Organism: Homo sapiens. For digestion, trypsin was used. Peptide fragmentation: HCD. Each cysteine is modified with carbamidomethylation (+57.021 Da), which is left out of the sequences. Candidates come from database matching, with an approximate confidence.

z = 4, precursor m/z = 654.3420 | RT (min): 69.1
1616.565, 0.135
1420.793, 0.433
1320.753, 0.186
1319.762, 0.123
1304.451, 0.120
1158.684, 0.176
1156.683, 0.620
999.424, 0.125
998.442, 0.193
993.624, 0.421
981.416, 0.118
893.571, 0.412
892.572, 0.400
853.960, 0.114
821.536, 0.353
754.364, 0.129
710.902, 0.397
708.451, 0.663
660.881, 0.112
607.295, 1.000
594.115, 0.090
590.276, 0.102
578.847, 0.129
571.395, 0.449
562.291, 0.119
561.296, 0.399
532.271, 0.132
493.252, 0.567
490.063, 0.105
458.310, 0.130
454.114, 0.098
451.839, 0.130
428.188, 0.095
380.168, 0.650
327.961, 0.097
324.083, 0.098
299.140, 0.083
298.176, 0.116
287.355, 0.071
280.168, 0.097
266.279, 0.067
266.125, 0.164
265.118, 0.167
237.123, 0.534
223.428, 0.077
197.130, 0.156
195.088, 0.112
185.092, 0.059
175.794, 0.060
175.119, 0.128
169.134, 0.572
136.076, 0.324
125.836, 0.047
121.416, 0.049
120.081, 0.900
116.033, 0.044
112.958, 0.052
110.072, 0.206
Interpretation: HGANLNFEDPVTYYTALHIAVLR - 0.99
Modified residues: none | Chemical formula: C120H180N32O34 | Theoretical neutral mass: 2613.3340 Da | Mass error: +1.9 ppm | Share of listed intensity explained: 76% | Bond coverage: 16 of 22 | Organism: Homo sapiens | Observed mass: 2613.339 Da
Assignments:
175.119 y1
458.310 y4
571.395 y5
708.451 y6
821.536 y7
892.572 y8
993.624 y9
1156.683 y10
578.847 y10++
1420.793 y12
710.902 y12++
195.088 b2
266.125 b3
380.168 b4
493.252 b5
607.295 b6
754.364 b7
998.442 b9
169.134 int PV-CO
197.130 int PV
237.123 int TY-CO
265.118 int TY
280.168 int PVT-H2O
298.176 int PVT
110.072 H immonium
120.081 F immonium
136.076 Y immonium
893.571 y8 isotope